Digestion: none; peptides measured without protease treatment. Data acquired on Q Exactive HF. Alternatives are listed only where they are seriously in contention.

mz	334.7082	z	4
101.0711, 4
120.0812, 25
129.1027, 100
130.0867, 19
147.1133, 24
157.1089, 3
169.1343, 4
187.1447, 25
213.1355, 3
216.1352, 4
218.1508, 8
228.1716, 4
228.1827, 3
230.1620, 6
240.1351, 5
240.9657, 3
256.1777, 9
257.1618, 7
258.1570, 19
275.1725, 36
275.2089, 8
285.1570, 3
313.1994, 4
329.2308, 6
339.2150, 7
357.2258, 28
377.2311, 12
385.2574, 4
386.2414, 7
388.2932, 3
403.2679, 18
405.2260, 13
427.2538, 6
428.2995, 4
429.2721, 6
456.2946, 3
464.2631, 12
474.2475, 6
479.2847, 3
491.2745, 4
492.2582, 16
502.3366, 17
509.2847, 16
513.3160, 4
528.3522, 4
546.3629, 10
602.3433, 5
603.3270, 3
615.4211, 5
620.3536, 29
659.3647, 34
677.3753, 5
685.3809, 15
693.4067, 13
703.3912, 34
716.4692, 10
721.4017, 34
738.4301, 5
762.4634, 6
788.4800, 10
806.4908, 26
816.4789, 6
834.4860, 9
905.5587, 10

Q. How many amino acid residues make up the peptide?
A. 12 residues long.

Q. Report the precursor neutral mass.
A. 1334.804 Da [(m/z − 1.00728) × 4].

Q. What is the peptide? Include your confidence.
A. RTFSKTIVKGAK (confidence 0.99)

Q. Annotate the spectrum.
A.
y1	147.1133
y2	218.1508
y3	275.1725
y4	403.2679
y5	502.3366
y6	615.4211
y7	716.4692
b2	258.1570
b3	405.2260
b4	492.2582
b5	620.3536
b6	721.4017
b7	834.4860
y1-H2O	129.1027
y1-NH3	130.0867
y3-H2O	257.1618
y4-H2O	385.2574
y4-NH3	386.2414
b4-H2O	474.2475
b5-H2O	602.3433
b5-NH3	603.3270
b6-H2O	703.3912
b7-H2O	816.4789
a2	230.1620
a3	377.2311
a4	464.2631
a6	693.4067
a7	806.4908
int(SK)	216.1352
int(VK)	228.1716
imm. F	120.0812
Further peaks fit a co-eluting peptide: RVTVGTIKK (3+), giving b2 256.1777, y2 275.2089, b3 357.2258, y3 388.2932, b4 456.2946, b5 513.3160, y5 546.3629